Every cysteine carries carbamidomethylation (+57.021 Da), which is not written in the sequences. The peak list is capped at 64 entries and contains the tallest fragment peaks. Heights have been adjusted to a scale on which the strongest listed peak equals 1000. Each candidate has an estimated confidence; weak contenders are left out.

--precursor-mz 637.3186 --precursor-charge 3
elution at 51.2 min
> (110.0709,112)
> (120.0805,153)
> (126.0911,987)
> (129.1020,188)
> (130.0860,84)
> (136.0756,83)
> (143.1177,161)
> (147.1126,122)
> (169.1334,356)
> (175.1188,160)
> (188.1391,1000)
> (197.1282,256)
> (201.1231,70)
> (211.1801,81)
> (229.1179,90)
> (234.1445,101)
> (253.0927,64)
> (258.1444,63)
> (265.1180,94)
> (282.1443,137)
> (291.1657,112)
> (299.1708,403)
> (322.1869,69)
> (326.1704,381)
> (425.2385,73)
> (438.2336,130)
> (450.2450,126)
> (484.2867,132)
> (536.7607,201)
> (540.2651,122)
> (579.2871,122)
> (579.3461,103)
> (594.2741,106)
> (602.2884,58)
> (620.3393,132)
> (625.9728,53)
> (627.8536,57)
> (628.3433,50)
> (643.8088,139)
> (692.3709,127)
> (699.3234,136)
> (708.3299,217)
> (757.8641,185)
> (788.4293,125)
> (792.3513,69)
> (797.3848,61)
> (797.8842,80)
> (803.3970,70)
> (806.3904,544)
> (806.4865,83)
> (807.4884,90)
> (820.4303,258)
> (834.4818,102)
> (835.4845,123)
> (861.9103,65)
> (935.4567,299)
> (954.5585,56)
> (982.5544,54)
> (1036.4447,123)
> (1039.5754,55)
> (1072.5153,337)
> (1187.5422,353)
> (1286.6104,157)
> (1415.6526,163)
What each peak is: 175.1188 -> y1, 322.1869 -> y2, 450.2450 -> y3, 579.2871 -> y4, 692.3709 -> y5, 820.4303 -> y6, 935.4567 -> y7, 1072.5153 -> y8, 536.7607 -> y8²⁺, 1187.5422 -> y9, 594.2741 -> y9²⁺, 1286.6104 -> y10, 643.8088 -> y10²⁺, 1415.6526 -> y11, 708.3299 -> y11²⁺, 757.8641 -> y12²⁺, 806.3904 -> y13²⁺, 299.1708 -> b2, 803.3970 -> y6-NH3, 699.3234 -> y11-H2O²⁺, 797.3848 -> y13-H2O²⁺, 797.8842 -> y13-NH3²⁺, 861.9103 -> y14-NH3²⁺, 282.1443 -> b2-NH3, 143.1177 -> a1, 169.1334 -> int(PV-CO), 197.1282 -> int(PV), 201.1231 -> int(VE-CO), 229.1179 -> int(VE), 253.0927 -> int(DH), 326.1704 -> int(PVE), 425.2385 -> int(PVEV), 540.2651 -> int(PVEVD), 110.0709 -> imm. H, 120.0805 -> imm. F
Sequence: [Acetyl]-KQPVEVDHDQLEQFR 85%; or K[Acetyl]QPVEVDHDQLEQFR 10%
The site of the modification is ambiguous.
Molecular formula: C83H128N24O28
Monoisotopic mass: 1908.9330 Da
Mass error: +0.5 ppm
Bonds covered: 13 of 14
Source protein: Carbonic anhydrase 5B, mitochondrial (CA5B, Q9Y2D0)
Residues: 249-263
Stretches of unproven order: K1-Q2

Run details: Species sampled: Homo sapiens. Sample details: clinical group: histologically normal; time: adult; material: ovary; extract: SDS-PAGE gel protein fractionation; method: gel fractionation, LTQ Orbitrap Elite; fraction: 19. The proteins underwent trypsin digestion. Fragmentation was carried out by HCD.